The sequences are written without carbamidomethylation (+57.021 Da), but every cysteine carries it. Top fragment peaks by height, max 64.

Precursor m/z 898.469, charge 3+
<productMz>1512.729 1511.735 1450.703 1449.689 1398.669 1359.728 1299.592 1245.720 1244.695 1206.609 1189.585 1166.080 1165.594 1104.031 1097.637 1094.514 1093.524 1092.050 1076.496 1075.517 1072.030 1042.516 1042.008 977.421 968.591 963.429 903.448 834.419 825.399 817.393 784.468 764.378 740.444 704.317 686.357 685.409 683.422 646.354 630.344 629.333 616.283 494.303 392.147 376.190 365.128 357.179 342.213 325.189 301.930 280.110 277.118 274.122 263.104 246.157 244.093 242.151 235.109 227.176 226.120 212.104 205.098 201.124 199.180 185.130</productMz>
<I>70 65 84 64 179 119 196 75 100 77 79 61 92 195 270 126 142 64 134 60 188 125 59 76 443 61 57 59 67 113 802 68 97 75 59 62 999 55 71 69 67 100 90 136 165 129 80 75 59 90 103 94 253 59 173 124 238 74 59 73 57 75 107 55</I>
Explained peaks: {"683.422": "y6", "784.468": "y7", "968.591": "y9", "1097.637": "y10", "263.104": "internal DF", "235.109": "internal DF-CO", "244.093": "internal QD", "1093.524": "b10", "1076.496": "b10-NH3", "357.179": "internal LQD", "242.151": "internal LQ", "1359.728": "y12", "817.393": "b8-NH3", "199.180": "a2", "277.118": "internal FE", "1244.695": "y11", "392.147": "internal DFE", "1450.703": "b13 M+1", "342.213": "y6^2", "1189.585": "b11-NH3", "1206.609": "b11", "977.421": "b9-NH3", "325.189": "internal PNL", "227.176": "b2", "212.104": "internal PN", "629.333": "b6-NH3", "1449.689": "b13", "1075.517": "b10-H2O", "246.157": "y2", "686.357": "b7-NH3", "834.419": "b8", "205.098": "internal FG", "185.130": "internal AL", "646.354": "b6"}
ID: ILGNTFGMCVLQDFEALTPNLLAR (99%)
Mods: only the fixed ones | Explained intensity: 65% | Bond coverage: 12 of 23 | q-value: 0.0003 | Protein match: RNA cytidine acetyltransferase (NAT10, Q9H0A0)

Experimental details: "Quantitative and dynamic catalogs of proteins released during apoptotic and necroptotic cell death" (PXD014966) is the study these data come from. The sample comes from Homo sapiens. Conditions of this sample: treatment: vehicle (DMSO); time: 7 h; method: label-free. Digestion: trypsin. These are HCD spectra.